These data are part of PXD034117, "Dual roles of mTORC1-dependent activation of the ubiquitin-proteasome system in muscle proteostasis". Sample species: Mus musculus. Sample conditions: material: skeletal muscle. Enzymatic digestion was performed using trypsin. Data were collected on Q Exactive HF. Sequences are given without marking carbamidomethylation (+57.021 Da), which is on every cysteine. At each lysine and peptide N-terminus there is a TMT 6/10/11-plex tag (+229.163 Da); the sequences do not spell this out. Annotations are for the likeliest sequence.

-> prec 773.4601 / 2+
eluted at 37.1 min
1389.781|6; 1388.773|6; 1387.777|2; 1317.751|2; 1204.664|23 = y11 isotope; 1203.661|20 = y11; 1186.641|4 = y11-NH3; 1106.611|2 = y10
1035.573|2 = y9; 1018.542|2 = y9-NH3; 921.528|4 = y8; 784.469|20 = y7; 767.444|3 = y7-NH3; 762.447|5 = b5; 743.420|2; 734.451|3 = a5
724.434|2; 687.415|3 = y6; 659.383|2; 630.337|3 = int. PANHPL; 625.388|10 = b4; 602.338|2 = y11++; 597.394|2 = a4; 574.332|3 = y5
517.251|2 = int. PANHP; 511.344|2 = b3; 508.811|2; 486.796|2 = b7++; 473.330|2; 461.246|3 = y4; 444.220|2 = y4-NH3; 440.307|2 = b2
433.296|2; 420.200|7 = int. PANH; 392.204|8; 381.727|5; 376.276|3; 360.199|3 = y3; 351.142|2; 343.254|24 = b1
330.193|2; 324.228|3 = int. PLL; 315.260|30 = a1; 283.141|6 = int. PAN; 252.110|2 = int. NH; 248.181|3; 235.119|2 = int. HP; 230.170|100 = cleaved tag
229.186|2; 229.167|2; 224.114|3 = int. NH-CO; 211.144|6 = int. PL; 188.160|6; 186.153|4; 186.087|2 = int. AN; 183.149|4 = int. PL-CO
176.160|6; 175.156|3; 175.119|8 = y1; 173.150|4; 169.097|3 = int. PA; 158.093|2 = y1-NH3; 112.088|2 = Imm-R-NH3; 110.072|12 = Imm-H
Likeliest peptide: LPANHPLLTGQR
Match confidence: very strong, 99%
Other candidates: nothing close
Modified residues: only the fixed ones
Theoretical neutral mass: 1544.8990 Da
Precursor mass error: +4.3 ppm
Explained intensity: 81%
From protein: V-type proton ATPase catalytic subunit A (Atp6v1a, P50516)
Protein's organism: Mus musculus
Neutral mass: 1544.906 Da
Residues whose order the peaks leave open: G10-Q11